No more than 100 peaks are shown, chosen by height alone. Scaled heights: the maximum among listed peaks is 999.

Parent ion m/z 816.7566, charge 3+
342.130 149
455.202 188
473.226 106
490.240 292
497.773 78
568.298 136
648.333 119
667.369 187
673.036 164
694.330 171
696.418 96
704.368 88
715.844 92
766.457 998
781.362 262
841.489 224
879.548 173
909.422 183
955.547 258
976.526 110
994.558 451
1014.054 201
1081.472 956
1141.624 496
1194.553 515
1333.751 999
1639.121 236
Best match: VEAPKGELGIFLIGDQSGFPW(+31.99)R (toss-up, 40%)
Precursor neutral mass: 2447.248 Da
Ions assigned: 1081.472 [y9] | 1194.553 [y10] | 1141.624 [b11] | 994.558 [b10] | 490.240 [y3] | 781.362 [y6] | 909.422 [y7] | 694.330 [y5]

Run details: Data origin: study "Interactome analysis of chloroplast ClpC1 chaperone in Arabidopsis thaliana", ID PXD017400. This sample is of Arabidopsis thaliana origin. Protease used: trypsin. Analysis was carried out on Q Exactive.